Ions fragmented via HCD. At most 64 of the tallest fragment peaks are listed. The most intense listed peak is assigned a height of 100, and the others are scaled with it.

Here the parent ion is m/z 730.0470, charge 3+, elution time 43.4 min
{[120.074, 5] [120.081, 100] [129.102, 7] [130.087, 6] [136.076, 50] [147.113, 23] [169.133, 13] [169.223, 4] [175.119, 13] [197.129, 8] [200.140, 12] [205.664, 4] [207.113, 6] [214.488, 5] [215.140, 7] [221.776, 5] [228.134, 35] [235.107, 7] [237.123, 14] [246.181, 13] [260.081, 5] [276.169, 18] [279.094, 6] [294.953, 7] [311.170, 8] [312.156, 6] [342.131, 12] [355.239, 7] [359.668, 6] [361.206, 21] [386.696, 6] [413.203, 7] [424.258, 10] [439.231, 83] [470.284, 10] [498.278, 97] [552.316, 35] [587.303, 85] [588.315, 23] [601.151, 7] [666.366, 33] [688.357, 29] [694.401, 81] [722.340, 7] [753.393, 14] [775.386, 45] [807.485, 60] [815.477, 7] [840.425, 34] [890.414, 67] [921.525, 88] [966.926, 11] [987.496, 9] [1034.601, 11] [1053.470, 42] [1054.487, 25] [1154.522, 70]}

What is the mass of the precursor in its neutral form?
2187.119 Da, found by subtracting 1.00728 from the m/z and multiplying the difference by 3.

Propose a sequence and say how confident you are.
RQNVPVINITYDSTPEDVK
Assignment confidence: almost certain

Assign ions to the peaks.
129.102 [y1-18], 130.087 [y1-17], 136.076 [Y immonium], 147.113 [y1], 169.133 [internal VP-28], 197.129 [internal VP], 200.140 [internal IN-28], 215.140 [internal IT], 228.134 [internal IN], 246.181 [y2], 311.170 [internal NVP], 342.131 [internal PED], 361.206 [y3], 424.258 [internal PVIN], 439.231 [internal QNVP], 470.284 [a4], 498.278 [b4], 587.303 [y5], 688.357 [y6], 694.401 [b6], 775.386 [y7], 807.485 [b7], 890.414 [y8], 921.525 [b8], 1034.601 [b9], 1053.470 [y9], 1154.522 [y10]

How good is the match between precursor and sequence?
Compared with the calculated m/z (730.0463), the error amounts to +0.9 ppm.